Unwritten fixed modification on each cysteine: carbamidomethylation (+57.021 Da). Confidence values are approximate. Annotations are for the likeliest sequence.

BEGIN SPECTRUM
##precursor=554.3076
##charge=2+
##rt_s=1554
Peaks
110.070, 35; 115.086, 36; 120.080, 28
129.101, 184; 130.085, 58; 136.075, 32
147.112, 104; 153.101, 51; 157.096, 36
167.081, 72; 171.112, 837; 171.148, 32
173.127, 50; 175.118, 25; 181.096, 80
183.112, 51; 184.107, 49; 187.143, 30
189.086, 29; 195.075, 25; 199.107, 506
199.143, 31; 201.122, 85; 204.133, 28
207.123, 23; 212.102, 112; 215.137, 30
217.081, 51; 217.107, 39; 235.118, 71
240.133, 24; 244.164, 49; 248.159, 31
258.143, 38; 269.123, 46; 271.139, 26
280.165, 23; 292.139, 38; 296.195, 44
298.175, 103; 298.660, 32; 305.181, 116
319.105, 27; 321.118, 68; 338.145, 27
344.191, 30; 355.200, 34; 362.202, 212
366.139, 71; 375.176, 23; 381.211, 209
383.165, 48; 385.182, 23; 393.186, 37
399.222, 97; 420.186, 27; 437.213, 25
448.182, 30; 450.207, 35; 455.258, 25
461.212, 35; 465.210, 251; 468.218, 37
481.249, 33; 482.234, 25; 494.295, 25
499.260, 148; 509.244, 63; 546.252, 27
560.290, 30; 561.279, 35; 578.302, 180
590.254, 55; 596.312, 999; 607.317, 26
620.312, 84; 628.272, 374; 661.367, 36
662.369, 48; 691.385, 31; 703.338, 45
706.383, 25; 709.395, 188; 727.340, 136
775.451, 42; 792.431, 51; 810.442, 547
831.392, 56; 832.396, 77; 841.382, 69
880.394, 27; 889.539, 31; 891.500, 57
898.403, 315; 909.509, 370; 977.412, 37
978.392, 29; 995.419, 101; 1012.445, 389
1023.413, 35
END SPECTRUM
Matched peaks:
147.112 y1
204.133 y2
305.181 y3
362.202 y4
499.260 y5
596.312 y6
298.660 y6^2
709.395 y7
355.200 y7^2
810.442 y8
909.509 y9
455.258 y9^2
199.107 b2
298.175 b3
399.222 b4
129.101 y1-18
130.085 y1-17
344.191 y4-18
481.249 y5-18
482.234 y5-17
578.302 y6-18
691.385 y7-18
792.431 y8-18
891.500 y9-18
181.096 b2-18
280.165 b3-18
381.211 b4-18
494.295 b5-18
171.112 a2
171.148 internal VV-28
173.127 internal VT-28
183.112 internal VT-18
187.143 internal TL-28
199.143 internal VV
201.122 internal VT
207.123 internal PH-28
215.137 internal TL
235.118 internal PH
292.139 internal PHG
393.186 internal PHGT
450.207 internal PHGTG
110.070 H immonium
Top candidate: (ac)-GVVTLPHGTGK
Match probability: 75%
Close rivals: something unlisted - 25%
Observed mass: 1106.601 Da

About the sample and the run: This sample is of Flavobacterium johnsoniae UW101 origin. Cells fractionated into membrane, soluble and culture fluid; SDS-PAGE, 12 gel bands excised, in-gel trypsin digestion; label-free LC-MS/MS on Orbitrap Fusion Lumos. The sample: strain: UW101; material: soluble fraction; extract: SDS-PAGE gel bands, trypsin digest. Peptides were generated by digestion with trypsin. MS/MS acquired on Orbitrap Fusion Lumos.